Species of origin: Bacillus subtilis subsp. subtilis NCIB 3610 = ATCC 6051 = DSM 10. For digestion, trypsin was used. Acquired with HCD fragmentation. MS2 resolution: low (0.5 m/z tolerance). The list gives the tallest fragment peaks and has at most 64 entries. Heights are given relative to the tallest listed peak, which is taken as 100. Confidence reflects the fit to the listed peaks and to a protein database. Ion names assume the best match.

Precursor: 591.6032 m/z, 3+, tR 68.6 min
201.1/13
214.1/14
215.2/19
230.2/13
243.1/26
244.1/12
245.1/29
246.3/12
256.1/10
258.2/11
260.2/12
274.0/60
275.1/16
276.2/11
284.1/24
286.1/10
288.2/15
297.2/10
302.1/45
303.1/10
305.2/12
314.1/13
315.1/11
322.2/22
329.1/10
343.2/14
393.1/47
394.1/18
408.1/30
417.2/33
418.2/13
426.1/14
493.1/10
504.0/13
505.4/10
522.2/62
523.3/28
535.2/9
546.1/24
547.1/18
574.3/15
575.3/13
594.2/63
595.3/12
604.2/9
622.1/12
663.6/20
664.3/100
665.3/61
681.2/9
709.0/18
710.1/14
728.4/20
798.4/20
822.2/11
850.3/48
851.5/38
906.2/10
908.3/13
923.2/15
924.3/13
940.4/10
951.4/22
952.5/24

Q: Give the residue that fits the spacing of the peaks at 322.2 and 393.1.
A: The match is alanine (A): gap 70.9, residue mass 71.0.

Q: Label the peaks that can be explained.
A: 322.2 y2 | 393.1 y3 | 522.2 y4 | 297.2 y5²⁺ | 664.3 y6 | 850.3 y7 | 426.1 y7²⁺ | 951.4 y8 | 302.1 b2 | 546.1 b4 | 822.2 b6 | 274.0 a2 | 681.2 a5 | 523.3 y4 isotope

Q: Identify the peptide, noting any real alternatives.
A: DWDEYLTWAAEAFR, almost certain

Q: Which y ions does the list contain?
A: y2, y3, y4, y5, y6, y7 and y8.